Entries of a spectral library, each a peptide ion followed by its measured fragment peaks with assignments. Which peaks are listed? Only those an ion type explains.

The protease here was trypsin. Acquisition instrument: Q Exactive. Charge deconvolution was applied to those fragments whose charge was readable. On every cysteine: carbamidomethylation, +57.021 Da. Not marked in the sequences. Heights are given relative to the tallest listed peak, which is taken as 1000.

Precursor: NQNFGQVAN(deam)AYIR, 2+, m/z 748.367
(101.071 137)[immonium Q]  (120.081 594)[immonium F]  (136.075 518)[immonium Y]  (158.092 121)[y1-NH3]  (175.119 558)[y1]  (186.086 132)[internal GQ]  (226.081 732)[b2-NH3]  (243.109 869)[b2]
(288.202 131)[y2]  (340.125 232)[b3-NH3]  (357.148 282)[b3]  (451.265 193)[y3]  (522.301 627)[y4]  (637.329 198)[y5]  (708.364 639)[y6]  (807.431 490)[y7]
(935.485 130)[y8]  (992.517 1000)[y9]  (1139.578 427)[y10]
Estimated probability: 99%